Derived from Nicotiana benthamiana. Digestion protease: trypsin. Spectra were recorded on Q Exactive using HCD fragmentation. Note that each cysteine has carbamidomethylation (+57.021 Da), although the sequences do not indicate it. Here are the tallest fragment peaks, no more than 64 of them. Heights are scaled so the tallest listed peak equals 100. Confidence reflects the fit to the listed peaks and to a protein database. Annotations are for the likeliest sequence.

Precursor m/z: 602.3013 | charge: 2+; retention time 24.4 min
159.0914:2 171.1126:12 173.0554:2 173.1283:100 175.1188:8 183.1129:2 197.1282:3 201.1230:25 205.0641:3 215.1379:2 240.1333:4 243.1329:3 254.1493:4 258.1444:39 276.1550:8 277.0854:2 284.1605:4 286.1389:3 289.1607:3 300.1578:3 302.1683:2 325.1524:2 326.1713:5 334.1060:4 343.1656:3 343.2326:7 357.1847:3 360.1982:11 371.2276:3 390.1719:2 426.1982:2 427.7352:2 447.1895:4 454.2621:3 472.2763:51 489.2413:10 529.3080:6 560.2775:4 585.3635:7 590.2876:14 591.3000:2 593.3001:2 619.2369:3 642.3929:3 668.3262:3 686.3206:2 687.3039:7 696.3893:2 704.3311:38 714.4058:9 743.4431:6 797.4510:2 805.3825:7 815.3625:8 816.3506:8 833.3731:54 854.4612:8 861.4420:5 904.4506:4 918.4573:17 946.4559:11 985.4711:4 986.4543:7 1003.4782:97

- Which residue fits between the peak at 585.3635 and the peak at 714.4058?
  The spacing of 129.0423 matches glutamate (E), whose residue mass is 129.0426.

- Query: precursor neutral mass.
  1202.588 Da, from (m/z − 1.00728) × 2.

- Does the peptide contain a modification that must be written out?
  Yes (oxidation on M5).

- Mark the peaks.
  173.0554 b2; 258.1444 a3; 276.1550 y2; 286.1389 b3; 325.1524 b4-H2O; 326.1713 internal PVE; 334.1060 internal GM(ox)E; 343.1656 b4; 390.1719 internal M(ox)EI; 426.1982 b5-CH4SO; 447.1895 internal LGM(ox)E; 454.2621 y4-H2O; 472.2763 y4; 585.3635 y5; 593.3001 prec-H2O++; 619.2369 b6; 668.3262 b7-CH4SO; 696.3893 y6-H2O; 714.4058 y6; 854.4612 y8-CH4SO; 861.4420 y7; 918.4573 y8

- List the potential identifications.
  GDLGM(ox)EIPVEK
Chance of being right: 99%

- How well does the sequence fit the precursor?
  Expected m/z 602.2999; deviation +2.3 ppm.

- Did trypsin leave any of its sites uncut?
  No site was missed.

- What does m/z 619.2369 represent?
  It is b6 at m/z 619.2369: the first 6 residues (GDLGME), charge 1+.